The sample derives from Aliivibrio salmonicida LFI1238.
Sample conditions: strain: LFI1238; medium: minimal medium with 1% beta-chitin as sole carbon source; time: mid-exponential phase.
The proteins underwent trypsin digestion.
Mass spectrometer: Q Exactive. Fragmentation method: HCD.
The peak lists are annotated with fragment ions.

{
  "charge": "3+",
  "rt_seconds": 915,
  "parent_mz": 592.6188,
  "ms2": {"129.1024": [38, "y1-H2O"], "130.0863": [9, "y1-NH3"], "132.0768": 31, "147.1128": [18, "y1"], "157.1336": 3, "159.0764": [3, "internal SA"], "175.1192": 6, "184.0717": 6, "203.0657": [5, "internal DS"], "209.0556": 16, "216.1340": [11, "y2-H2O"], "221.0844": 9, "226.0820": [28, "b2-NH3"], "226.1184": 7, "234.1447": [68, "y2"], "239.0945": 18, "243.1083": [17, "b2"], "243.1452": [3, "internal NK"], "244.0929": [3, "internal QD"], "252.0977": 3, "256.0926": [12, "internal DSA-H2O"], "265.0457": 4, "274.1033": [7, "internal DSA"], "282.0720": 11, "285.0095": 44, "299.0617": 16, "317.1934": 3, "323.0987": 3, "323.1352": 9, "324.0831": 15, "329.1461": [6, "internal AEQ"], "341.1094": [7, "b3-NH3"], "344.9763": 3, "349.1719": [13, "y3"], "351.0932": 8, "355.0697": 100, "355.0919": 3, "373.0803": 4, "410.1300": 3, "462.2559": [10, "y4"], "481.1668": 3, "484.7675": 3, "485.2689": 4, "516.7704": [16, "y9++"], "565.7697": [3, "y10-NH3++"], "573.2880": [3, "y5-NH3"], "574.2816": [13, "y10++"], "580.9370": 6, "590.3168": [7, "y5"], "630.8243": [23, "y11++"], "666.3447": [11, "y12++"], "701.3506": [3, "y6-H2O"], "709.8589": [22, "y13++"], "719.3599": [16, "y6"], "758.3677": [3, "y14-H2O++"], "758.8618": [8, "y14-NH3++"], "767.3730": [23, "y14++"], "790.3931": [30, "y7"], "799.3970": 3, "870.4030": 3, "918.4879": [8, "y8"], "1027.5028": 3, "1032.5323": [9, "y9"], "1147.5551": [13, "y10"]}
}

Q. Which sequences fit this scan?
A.
1. NQDSALDNKAEQLDSK: 0.99

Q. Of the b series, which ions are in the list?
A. b2.

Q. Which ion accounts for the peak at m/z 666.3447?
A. Peak m/z 666.3447 -> y12++: the last 12 residues (ALDNKAEQLDSK), charge 2+.

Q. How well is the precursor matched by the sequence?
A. The m/z should be 592.6184 in theory, so the error is +0.7 ppm.

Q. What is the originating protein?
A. Exported protein (VSAL_II0821, B6ES89), residues 80 to 95.